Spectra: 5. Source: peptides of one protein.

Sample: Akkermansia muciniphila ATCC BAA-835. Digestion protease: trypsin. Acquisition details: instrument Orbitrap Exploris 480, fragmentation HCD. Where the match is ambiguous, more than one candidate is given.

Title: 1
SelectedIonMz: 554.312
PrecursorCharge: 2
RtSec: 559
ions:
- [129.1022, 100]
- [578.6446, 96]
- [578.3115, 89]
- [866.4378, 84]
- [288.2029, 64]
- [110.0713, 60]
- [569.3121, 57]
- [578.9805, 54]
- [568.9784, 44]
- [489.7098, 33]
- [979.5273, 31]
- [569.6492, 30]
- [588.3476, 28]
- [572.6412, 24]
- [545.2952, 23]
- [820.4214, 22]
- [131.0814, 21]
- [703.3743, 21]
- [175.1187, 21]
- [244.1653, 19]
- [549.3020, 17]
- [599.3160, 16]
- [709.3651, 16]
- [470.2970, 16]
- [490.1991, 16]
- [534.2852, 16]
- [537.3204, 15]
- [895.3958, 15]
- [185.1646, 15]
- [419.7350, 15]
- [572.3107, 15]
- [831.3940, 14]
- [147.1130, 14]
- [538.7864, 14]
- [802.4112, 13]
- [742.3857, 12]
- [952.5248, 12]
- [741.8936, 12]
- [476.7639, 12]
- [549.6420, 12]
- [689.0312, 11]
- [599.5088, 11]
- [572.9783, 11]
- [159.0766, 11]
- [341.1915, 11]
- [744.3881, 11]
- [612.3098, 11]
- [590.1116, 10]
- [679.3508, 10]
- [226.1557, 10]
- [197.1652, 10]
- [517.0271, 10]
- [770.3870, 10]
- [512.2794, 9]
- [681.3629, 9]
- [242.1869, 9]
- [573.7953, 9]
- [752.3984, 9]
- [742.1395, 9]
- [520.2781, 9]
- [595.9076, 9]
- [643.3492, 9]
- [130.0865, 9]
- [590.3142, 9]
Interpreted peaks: y1 (175.1187), b2 (242.1869), y2 (288.2029), b4 (520.2781), y5 (588.3476), y6 (703.3743), b7-H2O (802.4112), b7 (820.4214), y7 (866.4378), y8 (979.5273)
Candidates: {"KIYDGKDIR": "99%"}

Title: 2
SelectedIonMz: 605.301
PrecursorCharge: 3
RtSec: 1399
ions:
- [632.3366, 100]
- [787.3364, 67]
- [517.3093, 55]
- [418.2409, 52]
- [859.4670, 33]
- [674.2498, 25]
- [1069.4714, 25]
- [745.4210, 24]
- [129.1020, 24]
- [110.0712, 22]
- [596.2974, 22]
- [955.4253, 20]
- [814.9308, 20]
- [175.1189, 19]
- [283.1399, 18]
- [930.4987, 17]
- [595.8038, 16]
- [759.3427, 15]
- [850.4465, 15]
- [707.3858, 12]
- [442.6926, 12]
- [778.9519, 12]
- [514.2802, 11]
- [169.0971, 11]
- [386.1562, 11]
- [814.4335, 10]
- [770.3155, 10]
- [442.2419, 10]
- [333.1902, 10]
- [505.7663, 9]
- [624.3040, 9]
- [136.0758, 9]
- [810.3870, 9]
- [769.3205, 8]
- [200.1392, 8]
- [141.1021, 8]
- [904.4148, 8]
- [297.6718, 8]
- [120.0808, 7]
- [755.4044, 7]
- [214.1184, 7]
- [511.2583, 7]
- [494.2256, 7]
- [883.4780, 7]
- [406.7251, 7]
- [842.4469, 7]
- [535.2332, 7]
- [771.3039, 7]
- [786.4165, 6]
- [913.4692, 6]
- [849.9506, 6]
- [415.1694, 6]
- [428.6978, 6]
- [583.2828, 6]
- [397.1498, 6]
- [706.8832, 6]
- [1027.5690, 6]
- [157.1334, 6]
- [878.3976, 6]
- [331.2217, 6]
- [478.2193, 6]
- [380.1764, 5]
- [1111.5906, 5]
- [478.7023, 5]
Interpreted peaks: immonium H (110.0712), immonium Y (136.0758), int. PA-CO (141.1021), int. PA (169.0971), y1 (175.1189), int. PAN (283.1399), int. HSGD (397.1498), b3 (415.1694), y4 (418.2409), b9²⁺ (478.2193), y10-NH3²⁺ (505.7663), y10²⁺ (514.2802), y5 (517.3093), b10²⁺ (535.2332), y6 (632.3366), b6 (674.2498), y7 (745.4210), a7 (759.3427), b7-H2O (769.3205), b7-NH3 (770.3155), b7 (787.3364), y8 (859.4670), y9-NH3 (913.4692), y9 (930.4987), b9 (955.4253), b10 (1069.4714)
Candidates: {"YNHSGDLPANIDVGVSR": "99%"}

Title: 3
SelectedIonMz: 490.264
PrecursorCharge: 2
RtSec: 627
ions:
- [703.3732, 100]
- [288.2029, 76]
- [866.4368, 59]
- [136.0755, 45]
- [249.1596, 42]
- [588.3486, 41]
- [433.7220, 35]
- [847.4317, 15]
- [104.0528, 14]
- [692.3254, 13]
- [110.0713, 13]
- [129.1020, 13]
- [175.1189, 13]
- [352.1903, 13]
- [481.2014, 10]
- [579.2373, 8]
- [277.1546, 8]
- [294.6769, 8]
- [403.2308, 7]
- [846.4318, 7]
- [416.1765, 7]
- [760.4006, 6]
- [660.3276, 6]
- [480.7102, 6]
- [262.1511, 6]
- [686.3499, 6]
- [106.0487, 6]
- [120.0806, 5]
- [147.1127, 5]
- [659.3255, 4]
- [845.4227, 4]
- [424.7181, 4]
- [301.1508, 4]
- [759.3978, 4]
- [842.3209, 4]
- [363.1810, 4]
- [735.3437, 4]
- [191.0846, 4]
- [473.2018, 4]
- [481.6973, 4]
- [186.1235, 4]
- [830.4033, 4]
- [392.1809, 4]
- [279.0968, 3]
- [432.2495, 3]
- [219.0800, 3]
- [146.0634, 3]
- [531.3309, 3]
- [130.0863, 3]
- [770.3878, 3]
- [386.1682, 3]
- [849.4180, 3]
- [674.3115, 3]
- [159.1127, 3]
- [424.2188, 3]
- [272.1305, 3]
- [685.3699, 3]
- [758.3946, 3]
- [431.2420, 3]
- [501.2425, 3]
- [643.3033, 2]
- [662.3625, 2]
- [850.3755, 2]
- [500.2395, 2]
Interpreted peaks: immonium Y (136.0755), y1 (175.1189), int. GK (186.1235), a2 (249.1596), b2 (277.1546), int. YD (279.0968), y2 (288.2029), y5²⁺ (294.6769), int. DGK (301.1508), y6²⁺ (352.1903), b3 (392.1809), y3 (403.2308), int. DGKD (416.1765), y7-H2O²⁺ (424.7181), y7²⁺ (433.7220), y5 (588.3486), b6-H2O (674.3115), y6-NH3 (686.3499), b6 (692.3254), y6 (703.3732), y7-NH3 (849.4180), y7 (866.4368)
Candidates: {"IYDGKDIR": "99%"}
Likely interfering peptide: MSVNNHFK, 2+, precursor 488.74. Ions: y1 (147.1127), b2 (219.0800), y3 (431.2420), y5 (659.3255), y6 (758.3946), y7 (845.4227)

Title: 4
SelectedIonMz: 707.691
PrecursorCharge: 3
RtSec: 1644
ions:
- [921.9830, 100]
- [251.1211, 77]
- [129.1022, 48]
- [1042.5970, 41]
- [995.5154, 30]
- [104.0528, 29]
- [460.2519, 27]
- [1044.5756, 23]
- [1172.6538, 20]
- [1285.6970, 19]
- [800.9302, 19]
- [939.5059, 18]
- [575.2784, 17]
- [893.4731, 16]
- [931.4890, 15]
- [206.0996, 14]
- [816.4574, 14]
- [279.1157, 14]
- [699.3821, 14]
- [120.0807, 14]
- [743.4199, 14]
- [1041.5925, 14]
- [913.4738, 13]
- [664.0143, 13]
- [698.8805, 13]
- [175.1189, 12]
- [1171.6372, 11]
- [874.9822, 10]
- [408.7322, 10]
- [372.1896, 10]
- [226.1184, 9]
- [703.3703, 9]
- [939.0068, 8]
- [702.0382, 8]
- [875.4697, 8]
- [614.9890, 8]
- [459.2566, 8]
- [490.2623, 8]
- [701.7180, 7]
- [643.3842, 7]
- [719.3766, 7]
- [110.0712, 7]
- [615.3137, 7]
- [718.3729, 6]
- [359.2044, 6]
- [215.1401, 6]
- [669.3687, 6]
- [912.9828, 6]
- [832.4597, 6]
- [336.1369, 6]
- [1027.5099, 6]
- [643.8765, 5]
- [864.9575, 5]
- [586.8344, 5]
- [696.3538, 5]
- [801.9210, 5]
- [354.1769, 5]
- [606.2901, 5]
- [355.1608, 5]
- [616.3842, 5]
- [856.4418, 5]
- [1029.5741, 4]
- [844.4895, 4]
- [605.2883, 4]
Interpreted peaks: immonium M (104.0528), immonium F (120.0807), y1 (175.1189), a2 (251.1211), b2 (279.1157), b3 (336.1369), y3 (359.2044), y7²⁺ (408.7322), y4 (460.2519), y5 (575.2784), y10²⁺ (586.8344), y17³⁺ (614.9890), y11²⁺ (643.3842), y18³⁺ (664.0143), y12-NH3²⁺ (699.3821), y6 (703.3703), y13²⁺ (743.4199), y14²⁺ (800.9302), y7 (816.4574), y15-NH3²⁺ (856.4418), y15²⁺ (864.9575), y16²⁺ (893.4731), y17-H2O²⁺ (912.9828), y8-H2O (913.4738), y17²⁺ (921.9830), y8 (931.4890), y18²⁺ (995.5154), y9 (1044.5756), y10 (1172.6538)
Candidates: {"MFGGQDAELKLDLKDTPSR": "99%"}

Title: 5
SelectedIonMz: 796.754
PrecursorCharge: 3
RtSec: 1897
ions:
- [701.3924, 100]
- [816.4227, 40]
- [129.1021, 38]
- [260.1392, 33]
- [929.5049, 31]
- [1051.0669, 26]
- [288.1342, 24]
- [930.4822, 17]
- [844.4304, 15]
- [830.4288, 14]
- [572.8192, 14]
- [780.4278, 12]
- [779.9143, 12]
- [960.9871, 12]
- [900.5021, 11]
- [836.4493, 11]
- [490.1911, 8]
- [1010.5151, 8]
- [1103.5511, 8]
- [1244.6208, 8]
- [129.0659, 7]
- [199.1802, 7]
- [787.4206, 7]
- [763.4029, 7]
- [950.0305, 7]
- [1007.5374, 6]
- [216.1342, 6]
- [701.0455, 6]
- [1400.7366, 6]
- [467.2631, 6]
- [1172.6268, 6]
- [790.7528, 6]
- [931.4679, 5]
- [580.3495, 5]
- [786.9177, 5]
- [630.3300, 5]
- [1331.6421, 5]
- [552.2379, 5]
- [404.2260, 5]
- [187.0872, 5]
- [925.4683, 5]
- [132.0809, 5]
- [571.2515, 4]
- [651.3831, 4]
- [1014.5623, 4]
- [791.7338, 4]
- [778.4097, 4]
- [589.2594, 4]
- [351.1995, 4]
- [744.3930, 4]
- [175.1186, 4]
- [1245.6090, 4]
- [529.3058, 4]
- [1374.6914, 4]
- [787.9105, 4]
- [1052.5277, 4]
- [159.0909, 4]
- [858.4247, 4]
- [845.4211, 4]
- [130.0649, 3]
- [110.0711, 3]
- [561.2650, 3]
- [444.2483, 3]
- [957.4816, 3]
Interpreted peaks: int. GA (129.0659), immonium W (159.0909), y1 (175.1186), int. SK (216.1342), a2 (260.1392), b2 (288.1342), y7²⁺ (351.1995), y4 (404.2260), int. DSKI (444.2483), b4 (490.1911), y10²⁺ (529.3058), a5 (561.2650), b5-H2O (571.2515), y11²⁺ (572.8192), b5 (589.2594), y12²⁺ (630.3300), y20³⁺ (701.0455), y7 (701.3924), y14²⁺ (744.3930), b14-NH3²⁺ (778.4097), y15²⁺ (779.9143), b14²⁺ (786.9177), b14²⁺+i (787.4206), p-H2O³⁺ (790.7528), y8 (816.4227), b7 (830.4288), y16²⁺ (836.4493), b15²⁺ (844.4304), y17²⁺ (900.5021), y9 (929.5049), y18²⁺ (950.0305), y19²⁺ (1007.5374), b9 (1014.5623), y20²⁺ (1051.0669), b11 (1244.6208), b12 (1331.6421), y13 (1374.6914)
Candidates: {"TWSDVKIAIDDSKIDPSLGATR": "99%"}

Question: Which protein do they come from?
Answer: exo-alpha-sialidase (Amuc_1835, B2UN42).

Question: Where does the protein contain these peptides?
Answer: MFGGQDAELKLDLKDTPSR (62-80), KIYDGKDIR (111-119), IYDGKDIR (112-119), YNHSGDLPANIDVGVSR (354-370), TWSDVKIAIDDSKIDPSLGATR (377-398).

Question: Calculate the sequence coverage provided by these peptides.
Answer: Together they cover 67 out of 674 residues (10%).